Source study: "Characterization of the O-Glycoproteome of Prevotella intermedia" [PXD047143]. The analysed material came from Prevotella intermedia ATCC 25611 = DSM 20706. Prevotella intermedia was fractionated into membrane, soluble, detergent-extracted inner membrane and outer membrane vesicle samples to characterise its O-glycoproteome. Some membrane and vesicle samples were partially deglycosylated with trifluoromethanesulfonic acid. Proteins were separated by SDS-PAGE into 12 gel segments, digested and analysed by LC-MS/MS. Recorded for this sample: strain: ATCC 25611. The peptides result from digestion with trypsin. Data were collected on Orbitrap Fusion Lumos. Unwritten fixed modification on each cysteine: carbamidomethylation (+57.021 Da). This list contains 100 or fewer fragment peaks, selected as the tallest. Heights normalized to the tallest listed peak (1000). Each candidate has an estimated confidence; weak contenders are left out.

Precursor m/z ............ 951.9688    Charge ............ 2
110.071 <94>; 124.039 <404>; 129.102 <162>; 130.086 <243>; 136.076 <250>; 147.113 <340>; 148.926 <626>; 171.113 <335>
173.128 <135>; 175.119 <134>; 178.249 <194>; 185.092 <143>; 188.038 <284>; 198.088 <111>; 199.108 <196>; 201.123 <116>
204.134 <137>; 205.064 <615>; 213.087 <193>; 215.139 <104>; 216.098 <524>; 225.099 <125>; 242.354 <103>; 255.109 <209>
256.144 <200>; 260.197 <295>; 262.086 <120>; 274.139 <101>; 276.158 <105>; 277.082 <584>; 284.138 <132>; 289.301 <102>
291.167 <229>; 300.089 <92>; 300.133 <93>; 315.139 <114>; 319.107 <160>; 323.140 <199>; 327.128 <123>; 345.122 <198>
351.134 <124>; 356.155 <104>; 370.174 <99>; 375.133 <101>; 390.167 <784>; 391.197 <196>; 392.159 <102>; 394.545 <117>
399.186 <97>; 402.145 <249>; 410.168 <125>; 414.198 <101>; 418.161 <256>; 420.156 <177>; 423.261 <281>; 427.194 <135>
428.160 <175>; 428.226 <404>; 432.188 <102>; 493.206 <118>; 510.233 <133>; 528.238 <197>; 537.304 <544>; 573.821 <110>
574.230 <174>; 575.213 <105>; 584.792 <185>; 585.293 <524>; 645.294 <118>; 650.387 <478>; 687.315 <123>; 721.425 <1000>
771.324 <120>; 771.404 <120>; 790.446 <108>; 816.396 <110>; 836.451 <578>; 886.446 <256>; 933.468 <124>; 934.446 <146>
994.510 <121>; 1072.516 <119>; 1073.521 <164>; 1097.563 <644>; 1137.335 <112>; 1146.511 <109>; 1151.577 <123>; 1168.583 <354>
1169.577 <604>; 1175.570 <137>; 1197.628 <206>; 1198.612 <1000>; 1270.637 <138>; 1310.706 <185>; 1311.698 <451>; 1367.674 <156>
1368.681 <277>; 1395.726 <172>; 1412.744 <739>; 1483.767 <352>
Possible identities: {"GM[Oxidation]NTATLTFNN[Deamidated]ALNYLK": "very strong"}
Error: +2.0 ppm | Bond coverage: 14 of 16 | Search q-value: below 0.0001 | Observed mass: 1901.923 Da | Order not shown by the fragments: G1-M2, F9-N10
Peak labels: {"147.113": "y_1 +K", "260.197": "y_2 +L", "423.261": "y_3 +Y", "537.304": "y_4 +N", "650.387": "y_5 +L", "721.425": "y_6 +A", "836.451": "y_7 +N[Deamidated]", "1097.563": "y_9 +FN", "1198.612": "y_10 +T", "1311.698": "y_11 +L", "1412.744": "y_12 +T", "205.064": "b_2 +GM[Oxidation]", "319.107": "b_3 +N", "420.156": "b_4 +T", "129.102": "y_1-H2O", "130.086": "y_1-NH3", "933.468": "y_8-NH3", "1395.726": "y_12-NH3", "255.109": "b_3-CH4SO", "356.155": "b_4-CH4SO", "402.145": "b_4-H2O", "427.194": "b_5-CH4SO", "574.230": "b_6-H2O", "575.213": "b_6-NH3", "687.315": "b_7-H2O", "392.159": "a_4", "274.139": "internal TAT", "391.197": "internal LNY", "414.198": "internal NN[Deamidated]AL", "136.076": "immonium Y"}